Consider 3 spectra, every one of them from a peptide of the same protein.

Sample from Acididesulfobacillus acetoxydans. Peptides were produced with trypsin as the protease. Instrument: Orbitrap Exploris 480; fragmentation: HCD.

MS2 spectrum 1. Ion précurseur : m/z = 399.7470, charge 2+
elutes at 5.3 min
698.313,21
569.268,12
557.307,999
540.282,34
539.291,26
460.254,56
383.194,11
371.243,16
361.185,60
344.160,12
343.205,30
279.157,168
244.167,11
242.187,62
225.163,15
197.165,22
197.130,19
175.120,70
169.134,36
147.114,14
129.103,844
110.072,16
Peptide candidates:
#1 LKPVGER: 99%
Ion assignments:
- 169.134: int. PV-CO
- 175.120: y1
- 197.130: int. PV
- 225.163: b2-NH3
- 242.187: b2
- 279.157: y5^2
- 343.205: y6^2
- 344.160: y3-NH3
- 361.185: y3
- 383.194: int. PVGE
- 460.254: y4
- 539.291: y5-H2O
- 540.282: y5-NH3
- 557.307: y5

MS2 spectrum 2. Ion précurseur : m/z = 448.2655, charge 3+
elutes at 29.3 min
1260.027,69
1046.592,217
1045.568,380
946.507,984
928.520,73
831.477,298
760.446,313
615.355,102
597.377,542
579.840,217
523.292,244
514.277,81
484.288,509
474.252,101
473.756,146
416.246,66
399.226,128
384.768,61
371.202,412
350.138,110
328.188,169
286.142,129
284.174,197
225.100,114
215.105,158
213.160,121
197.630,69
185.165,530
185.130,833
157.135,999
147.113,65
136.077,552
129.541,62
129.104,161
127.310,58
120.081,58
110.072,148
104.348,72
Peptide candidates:
#1 IALVDAYLLSHK: 99%
Ion assignments:
- 110.072: Imm-H
- 129.104: y1-H2O
- 136.077: Imm-Y
- 147.113: y1
- 157.135: a2
- 185.130: b2
- 185.165: int. LV-CO
- 213.160: int. LV
- 215.105: int. VD
- 225.100: int. SH
- 284.174: y2
- 286.142: int. VDA
- 328.188: int. LVD
- 350.138: int. DAY
- 371.202: y3
- 399.226: int. ALVD
- 416.246: y7^2
- 473.756: y8^2
- 484.288: y4
- 514.277: y9-H2O^2
- 523.292: y9^2
- 579.840: y10^2
- 597.377: y5
- 615.355: y11^2
- 760.446: y6
- 831.477: y7
- 946.507: y8
- 1045.568: y9

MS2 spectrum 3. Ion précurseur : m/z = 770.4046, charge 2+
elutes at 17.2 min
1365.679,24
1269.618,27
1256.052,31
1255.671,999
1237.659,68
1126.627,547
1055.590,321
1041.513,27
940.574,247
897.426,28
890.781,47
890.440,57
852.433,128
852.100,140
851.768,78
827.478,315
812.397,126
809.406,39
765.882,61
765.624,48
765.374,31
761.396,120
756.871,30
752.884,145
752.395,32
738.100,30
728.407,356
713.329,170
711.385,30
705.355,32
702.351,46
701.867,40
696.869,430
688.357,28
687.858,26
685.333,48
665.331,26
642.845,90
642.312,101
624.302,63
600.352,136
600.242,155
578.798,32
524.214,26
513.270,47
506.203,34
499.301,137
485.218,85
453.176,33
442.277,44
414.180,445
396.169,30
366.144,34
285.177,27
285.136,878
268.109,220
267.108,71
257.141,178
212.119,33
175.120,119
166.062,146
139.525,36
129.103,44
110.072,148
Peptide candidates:
#1 FHEADLVQTGPAVR: 99%
Ion assignments:
- 110.072: Imm-H
- 175.120: y1
- 257.141: a2
- 267.108: int. HE
- 285.136: b2
- 396.169: b3-H2O
- 414.180: b3
- 442.277: y4
- 453.176: int. HEAD
- 485.218: b4
- 499.301: y5
- 600.242: b5
- 600.352: y6
- 685.333: a6
- 687.858: y13-H2O^2
- 688.357: y13-NH3^2
- 696.869: y13^2
- 711.385: y7-NH3
- 713.329: b6
- 728.407: y7
- 761.396: prec-H2O^2
- 812.397: b7
- 827.478: y8
- 1041.513: b9
- 1055.590: y10
- 1126.627: y11
- 1237.659: y12-H2O
- 1255.671: y12
- 1365.679: b13

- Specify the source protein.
  Putative gluconeogenesis factor (DEACI_0316, A0A8S0W6B2).

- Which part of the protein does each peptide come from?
  FHEADLVQTGPAVR (402-415), LKPVGER (432-438), IALVDAYLLSHK (439-450).

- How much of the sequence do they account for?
  Residues covered: 33; residues in the protein: 455; coverage: 7%.